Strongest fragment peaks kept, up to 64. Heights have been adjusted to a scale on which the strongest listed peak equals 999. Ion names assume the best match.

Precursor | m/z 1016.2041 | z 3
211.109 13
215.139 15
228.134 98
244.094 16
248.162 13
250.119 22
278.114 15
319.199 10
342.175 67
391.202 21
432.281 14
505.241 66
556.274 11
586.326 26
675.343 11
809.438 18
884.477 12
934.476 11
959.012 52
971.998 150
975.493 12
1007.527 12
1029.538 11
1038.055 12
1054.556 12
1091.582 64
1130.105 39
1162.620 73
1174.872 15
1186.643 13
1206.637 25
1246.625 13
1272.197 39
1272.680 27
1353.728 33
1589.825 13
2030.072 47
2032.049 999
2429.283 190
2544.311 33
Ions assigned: y2 +TK 248.162 | y3 +A 319.199 | y4 +L 432.281 | y11 1091.582 | y12 +A 1162.620 | y16++ 809.438 | y22++ 1130.105 | y23++ +L 1186.643 | y24 +G 2429.283 | b2 +NL 228.134 | b3 +N 342.175 | b4 +Y 505.241 | b6 +IG 675.343 | b24 2544.311 | y19-H2O++ 971.998 | y24-NH3++ 1206.637 | b2-NH3 211.109 | b17-NH3++ 934.476
Ranked matches:
* NLNYIGLGQLDLDNKNVAGAQANFALATK (probable)
Mods: none
Monoisotopic mass: 3045.5883 Da
Mass error: +0.7 ppm
From protein: Tetratricopeptide repeat-containing protein (SAMN05444388_1117, A0A1M5T6F1)
Position in protein: 87-115
Taxon: Flavobacterium johnsoniae
Measured neutral mass: 3045.590 Da
Order not fixed by the main ion series: N1-L2, G8-D13, N14-V17, G19-F24, T28-K29

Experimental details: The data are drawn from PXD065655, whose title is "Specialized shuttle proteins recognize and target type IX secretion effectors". Sample origin: Flavobacterium johnsoniae. Recorded for this sample: strain: CJ1827 (streptomycin-resistant derivative of ATCC 17061); material: cell lysate; medium: Casitone Yeast Extract (CYE); extract: anti-GFP co-immunoprecipitation after DSSO cross-linking. Enzyme used for proteolysis: trypsin. MS used: Q Exactive Plus. Note that fragments of known charge are reported as if singly charged.